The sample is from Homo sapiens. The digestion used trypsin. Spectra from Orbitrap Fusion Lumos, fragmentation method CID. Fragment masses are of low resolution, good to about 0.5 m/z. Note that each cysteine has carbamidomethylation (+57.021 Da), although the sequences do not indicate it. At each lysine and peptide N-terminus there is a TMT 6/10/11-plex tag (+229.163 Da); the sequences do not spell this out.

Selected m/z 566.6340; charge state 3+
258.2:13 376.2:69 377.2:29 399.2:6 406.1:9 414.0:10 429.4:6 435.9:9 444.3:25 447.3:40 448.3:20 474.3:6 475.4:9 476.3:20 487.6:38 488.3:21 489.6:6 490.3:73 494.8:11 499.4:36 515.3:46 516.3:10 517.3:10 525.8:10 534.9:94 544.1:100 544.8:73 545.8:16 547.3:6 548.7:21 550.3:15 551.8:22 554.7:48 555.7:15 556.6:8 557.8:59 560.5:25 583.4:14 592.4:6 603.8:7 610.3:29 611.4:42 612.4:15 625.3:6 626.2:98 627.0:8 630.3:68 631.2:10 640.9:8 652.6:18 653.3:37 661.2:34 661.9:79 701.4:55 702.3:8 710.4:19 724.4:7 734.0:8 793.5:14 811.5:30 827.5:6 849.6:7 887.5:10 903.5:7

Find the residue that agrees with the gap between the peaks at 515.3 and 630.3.
That is a gap of 115.0, so it matches aspartate (D) (residue mass 115.0).

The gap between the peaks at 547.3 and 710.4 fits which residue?
The spacing of 163.1 matches tyrosine (Y), whose residue mass is 163.1.

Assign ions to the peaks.
y5: 515.3
y5++: 258.2
y6: 630.3
y7: 701.4
y8: 887.5
y8++: 444.3
y9++: 494.8
b3: 547.3
b4: 710.4
b5: 811.5
b6++: 499.4
b7++: 534.9
b8++: 592.4
b5-H2O: 793.5
b6-H2O++: 490.3
b7-H2O++: 525.8
b8-H2O++: 583.4
b9++ or y11-H2O++: 640.9
y5 M+1: 516.3
y6 M+1: 631.2
y7 M+1: 702.3

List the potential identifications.
AVFYTWADPVGSR (0.99)

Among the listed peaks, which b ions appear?
b3, b4, b5, b6, b7 and b8.